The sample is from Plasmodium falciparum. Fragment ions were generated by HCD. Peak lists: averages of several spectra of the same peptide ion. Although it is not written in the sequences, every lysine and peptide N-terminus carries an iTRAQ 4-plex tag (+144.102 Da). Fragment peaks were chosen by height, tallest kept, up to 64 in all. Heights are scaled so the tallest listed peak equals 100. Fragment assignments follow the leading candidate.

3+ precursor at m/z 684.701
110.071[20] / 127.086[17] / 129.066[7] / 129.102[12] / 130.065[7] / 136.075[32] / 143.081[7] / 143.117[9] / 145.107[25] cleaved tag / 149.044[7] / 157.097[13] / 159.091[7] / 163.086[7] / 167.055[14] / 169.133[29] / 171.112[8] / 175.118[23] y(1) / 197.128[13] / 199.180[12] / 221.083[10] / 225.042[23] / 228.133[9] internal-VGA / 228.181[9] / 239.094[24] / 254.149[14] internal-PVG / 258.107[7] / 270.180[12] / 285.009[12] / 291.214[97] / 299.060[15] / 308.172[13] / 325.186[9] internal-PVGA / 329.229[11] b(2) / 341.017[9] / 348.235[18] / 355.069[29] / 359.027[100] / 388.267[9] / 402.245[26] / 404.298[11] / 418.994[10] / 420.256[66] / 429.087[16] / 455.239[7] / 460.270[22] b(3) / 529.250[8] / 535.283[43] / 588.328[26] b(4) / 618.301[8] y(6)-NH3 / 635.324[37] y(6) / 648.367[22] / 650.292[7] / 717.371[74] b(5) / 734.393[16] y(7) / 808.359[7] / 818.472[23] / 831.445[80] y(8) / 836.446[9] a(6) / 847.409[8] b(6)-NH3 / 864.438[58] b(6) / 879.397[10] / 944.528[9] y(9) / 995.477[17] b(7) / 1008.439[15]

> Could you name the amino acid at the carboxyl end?
R = arginine.

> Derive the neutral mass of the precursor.
The calculation (m/z − 1.00728) × 3 returns 2051.081 Da.

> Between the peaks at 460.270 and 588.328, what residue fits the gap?
It works out to 128.058, which fits glutamine (Q) (residue mass 128.059).

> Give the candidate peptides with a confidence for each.
LAMQEFMILPVGAANFR [very high]

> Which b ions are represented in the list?
b2, b3, b4, b5, b6 and b7.

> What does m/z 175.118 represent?
For m/z 175.118, the assignment is y(1): the last residue (R), charge 1+.

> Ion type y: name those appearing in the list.
y1, y6, y7, y8 and y9.